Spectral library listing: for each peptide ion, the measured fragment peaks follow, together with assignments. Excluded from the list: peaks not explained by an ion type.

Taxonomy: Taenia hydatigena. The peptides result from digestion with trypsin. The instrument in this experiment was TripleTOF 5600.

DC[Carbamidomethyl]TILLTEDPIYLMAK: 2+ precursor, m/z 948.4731
- 201.124, 18% = y2-NH3+
- 218.154, 21% = y2+
- 276.062, 36% = b2+
- 349.191, 33% = y3+
- 359.101, 90% = b3-H2O+
- 374.207, 51% = internal PIY
- 377.109, 68% = b3+
- 459.208, 18% = internal LTED
- 462.275, 30% = y4+
- 472.189, 65% = b4-H2O+
- 487.292, 28% = internal PIYL
- 490.197, 40% = b4+
- 603.283, 33% = b5+
- 625.342, 27% = y5+
- 698.345, 18% = b6-H2O+
- 817.402, 18% = b7+
- 835.489, 42% = y7+
- 928.450, 28% = b8-H2O+
- 950.499, 65% = y8+
- 1079.540, 51% = y9+
- 1180.590, 100% = y10+
- 1293.660, 51% = y11+
Match confidence: secure, 99%

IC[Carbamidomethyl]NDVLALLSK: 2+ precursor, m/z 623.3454
- 216.132, 6% = y2-H2O+
- 234.147, 22% = y2+
- 246.127, 14% = a2+
- 274.121, 47% = b2+
- 275.079, 10% = internal C[Carbamidomethyl]N
- 298.211, 11% = internal LAL
- 329.143, 19% = internal NDV
- 347.229, 23% = y3+
- 390.106, 29% = internal C[Carbamidomethyl]ND
- 399.221, 13% = internal DVLA
- 442.228, 10% = internal NDVL
- 460.311, 27% = y4+
- 489.171, 11% = internal C[Carbamidomethyl]NDV
- 503.189, 10% = b4+
- 531.353, 43% = y5+
- 558.295, 7% = y10-NH3++
- 585.233, 7% = b5-NH3+
- 644.430, 48% = y6+
- 743.494, 27% = y7+
- 769.345, 9% = b7-NH3+
- 786.376, 8% = b7+
- 899.457, 18% = b8+
- 955.557, 8% = y9-NH3+
- 972.571, 95% = y9+
- 1115.582, 12% = y10-NH3+
- 1132.605, 25% = y10+
- 1245.683, 100% = p+
Match confidence: secure, 99%

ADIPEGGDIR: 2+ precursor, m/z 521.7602
- 187.074, 4% = b2+
- 227.103, 12% = internal PE
- 271.179, 4% = y2-NH3+
- 272.157, 9% = a3+
- 288.203, 99% = y2+
- 300.155, 18% = b3+
- 456.169, 38% = internal PEGGD
- 517.269, 56% = y5+
- 526.243, 4% = b5+
- 646.312, 48% = y6+
- 725.364, 5% = y7-H2O+
- 743.367, 100% = y7+
- 856.450, 14% = y8+
Match confidence: secure, 99%

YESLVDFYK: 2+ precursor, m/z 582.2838
- 136.077, 39% = Imm-Y
- 173.130, 3% = internal SL-CO
- 201.124, 5% = internal SL
- 235.106, 2% = internal DF-CO
- 263.101, 2% = internal DF
- 265.119, 46% = a2+
- 293.116, 28% = b2+
- 310.178, 13% = y2+
- 362.137, 5% = b3-H2O+
- 362.173, 4% = internal VDF
- 380.148, 5% = b3+
- 415.219, 6% = internal SLVD
- 457.243, 12% = y3+
- 572.270, 24% = y4+
- 671.338, 19% = y5+
- 784.422, 9% = y6+
- 836.384, 3% = b7-H2O+
- 871.452, 100% = y7+
- 982.478, 6% = y8-H2O+
- 1000.510, 7% = y8+
Match confidence: secure, 99%

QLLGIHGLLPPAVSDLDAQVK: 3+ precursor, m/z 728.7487
- 129.103, 13% = y1-H2O+
- 214.158, 9% = a2+
- 224.141, 9% = b2-H2O+
- 266.151, 14% = internal PPA
- 299.171, 9% = internal AQV
- 365.217, 9% = internal PPAV
- 374.240, 12% = y3+
- 421.258, 12% = internal LGIH
- 445.280, 13% = y4+
- 560.300, 23% = y5+
- 645.364, 19% = b6-NH3+
- 673.383, 18% = y6+
- 701.411, 9% = b7-H2O+
- 702.403, 19% = b7-NH3+
- 719.422, 11% = b7+
- 788.408, 14% = y7+
- 815.490, 10% = b8-NH3+
- 832.503, 15% = b8+
- 875.462, 13% = y8+
- 927.581, 10% = b9-H2O+
- 928.550, 34% = b9-NH3+
- 945.581, 37% = b9+
- 974.508, 12% = y9+
- 1042.661, 12% = b10+
- 1045.550, 14% = y10+
- 1142.597, 26% = y11+
- 1193.696, 9% = b12-NH3+
- 1239.654, 100% = y12+
Match confidence: secure, 99%

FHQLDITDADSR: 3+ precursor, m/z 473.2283
- 110.073, 3% = Imm-H
- 120.082, 3% = Imm-F
- 217.082, 6% = internal TD
- 245.124, 5% = y2-NH3+
- 257.143, 3% = a2+
- 262.151, 60% = y2+
- 266.123, 3% = internal HQ
- 285.135, 28% = b2+
- 357.177, 4% = internal QLD
- 377.177, 24% = y3+
- 413.195, 16% = b3+
- 448.214, 48% = y4+
- 494.238, 8% = y9-H2O++
- 498.285, 3% = a4+
- 526.276, 6% = b4+
- 545.227, 3% = y5-H2O+
- 546.220, 2% = y5-NH3+
- 563.240, 100% = y5+
- 623.298, 5% = b5-H2O+
- 624.278, 4% = b5-NH3+
- 641.303, 85% = b5+
- 646.280, 7% = y6-H2O+
- 664.289, 56% = y6+
- 726.393, 6% = a6+
- 737.360, 4% = b6-NH3+
- 754.387, 52% = b6+
- 827.444, 4% = a7+
- 837.420, 4% = b7-H2O+
- 855.436, 26% = b7+
- 970.463, 10% = b8+
- 1041.506, 3% = b9+
- 1417.661, 18% = p+
Match confidence: secure, 99%